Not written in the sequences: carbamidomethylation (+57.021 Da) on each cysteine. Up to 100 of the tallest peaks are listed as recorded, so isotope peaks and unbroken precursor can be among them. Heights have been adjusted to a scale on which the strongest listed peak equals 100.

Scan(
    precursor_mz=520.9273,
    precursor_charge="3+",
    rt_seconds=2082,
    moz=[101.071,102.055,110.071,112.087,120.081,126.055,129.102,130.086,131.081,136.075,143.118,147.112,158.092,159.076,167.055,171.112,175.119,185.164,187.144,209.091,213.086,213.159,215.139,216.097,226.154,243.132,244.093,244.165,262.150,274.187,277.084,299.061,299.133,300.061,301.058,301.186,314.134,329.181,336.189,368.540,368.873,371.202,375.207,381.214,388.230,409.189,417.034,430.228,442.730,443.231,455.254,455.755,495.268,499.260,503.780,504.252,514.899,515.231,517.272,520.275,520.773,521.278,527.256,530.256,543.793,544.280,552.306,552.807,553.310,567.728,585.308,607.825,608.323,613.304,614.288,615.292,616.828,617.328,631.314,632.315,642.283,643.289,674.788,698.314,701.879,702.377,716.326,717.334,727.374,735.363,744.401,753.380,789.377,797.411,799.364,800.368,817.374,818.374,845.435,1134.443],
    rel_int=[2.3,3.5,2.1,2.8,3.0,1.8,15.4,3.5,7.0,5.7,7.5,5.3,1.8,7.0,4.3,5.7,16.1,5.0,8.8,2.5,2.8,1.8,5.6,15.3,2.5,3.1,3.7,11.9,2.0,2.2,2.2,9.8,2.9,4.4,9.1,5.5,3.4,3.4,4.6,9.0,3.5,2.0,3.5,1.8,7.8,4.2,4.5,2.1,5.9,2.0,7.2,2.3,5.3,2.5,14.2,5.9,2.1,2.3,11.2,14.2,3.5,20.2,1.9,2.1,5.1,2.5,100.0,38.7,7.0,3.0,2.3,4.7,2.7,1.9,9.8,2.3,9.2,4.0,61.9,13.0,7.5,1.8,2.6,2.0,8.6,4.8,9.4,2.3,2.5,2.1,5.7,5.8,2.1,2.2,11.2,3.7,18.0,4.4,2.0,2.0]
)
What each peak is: 175.119 is y1 +R | 274.187 is y2 +V | 388.230 is y3 +N | 517.272 is y4 +E | 631.314 is y5 +N | 744.401 is y6 +I | 375.207 is b3 +KVM(ox) | 504.252 is b4 +E | 716.326 is b6 +PD | 817.374 is b7 +T | 409.189 is b7++ | 158.092 is y1-NH3 | 371.202 is y3-NH3 | 499.260 is y4-H2O | 613.304 is y5-H2O | 614.288 is y5-NH3 | 727.374 is y6-NH3 | 698.314 is b6-H2O | 753.380 is b7-CH4SO | 799.364 is b7-H2O | 789.377 is a7 | 314.134 is internal-PDT | 329.181 is internal-TIN | 102.055 is immonium E | 112.087 is immonium R-NH3 | 615.292 is y5-NH3 13C | 632.315 is y5 13C | 717.334 is b6 13C | 800.368 is b7-H2O 13C | 818.374 is b7 13C
Peptide call: KVM(ox)EPDTINENVR, probability 99%
Elemental formula: C64H109N19O24S | Theoretical neutral mass: 1559.7614 Da | Precursor error: -0.8 ppm | Matched intensity: 32% | Species: Marchantia polymorpha | Neutral mass: 1559.760 Da

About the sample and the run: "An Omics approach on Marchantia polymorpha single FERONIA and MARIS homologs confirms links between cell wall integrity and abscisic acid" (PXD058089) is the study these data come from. Sample species: Marchantia polymorpha. Experimental condition: run type: fraction series; material: thallus with rhizoids; pooled conditions: Tak-1, Tak-2, Mpfer-1, Mpmri-1; extract: strong cation exchange fractionation; fraction: SCX fraction 7. Enzymatic digestion was performed using trypsin. Instrument: Q Exactive Plus; fragmentation: HCD.